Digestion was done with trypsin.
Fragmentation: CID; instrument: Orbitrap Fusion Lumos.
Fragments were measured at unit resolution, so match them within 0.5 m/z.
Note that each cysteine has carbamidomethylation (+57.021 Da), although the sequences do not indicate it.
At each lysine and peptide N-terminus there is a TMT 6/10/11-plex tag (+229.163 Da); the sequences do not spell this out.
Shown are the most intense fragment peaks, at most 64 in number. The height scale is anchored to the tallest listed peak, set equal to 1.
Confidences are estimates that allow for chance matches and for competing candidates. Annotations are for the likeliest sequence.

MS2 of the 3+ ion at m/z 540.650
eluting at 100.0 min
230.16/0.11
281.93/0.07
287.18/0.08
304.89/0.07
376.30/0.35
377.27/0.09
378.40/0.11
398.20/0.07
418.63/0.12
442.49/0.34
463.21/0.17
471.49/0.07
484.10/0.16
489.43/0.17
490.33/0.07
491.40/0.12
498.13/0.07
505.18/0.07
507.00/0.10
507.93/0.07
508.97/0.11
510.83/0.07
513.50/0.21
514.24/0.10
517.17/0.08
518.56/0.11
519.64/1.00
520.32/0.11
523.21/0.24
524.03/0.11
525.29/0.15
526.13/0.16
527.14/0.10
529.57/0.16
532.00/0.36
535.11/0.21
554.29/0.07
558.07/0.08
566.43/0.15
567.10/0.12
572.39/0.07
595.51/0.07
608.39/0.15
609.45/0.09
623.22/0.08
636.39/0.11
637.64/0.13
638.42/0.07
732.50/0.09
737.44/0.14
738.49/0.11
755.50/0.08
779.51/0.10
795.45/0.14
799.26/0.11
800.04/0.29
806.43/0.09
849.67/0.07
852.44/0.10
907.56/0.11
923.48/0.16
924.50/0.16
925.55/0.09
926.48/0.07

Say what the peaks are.
304.89 b3++; 376.30 y1; 377.27 y1 iso1; 378.40 b4++; 442.49 b5++; 489.43 y2; 490.33 y2 iso1; 507.00 y6++; 566.43 b7++ or y7-H2O++; 608.39 b3; 636.39 y3; 737.44 y4; 755.50 b4

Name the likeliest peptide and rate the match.
LQHFQTM(+15.99)LK
Confidence in the match: firm, 99%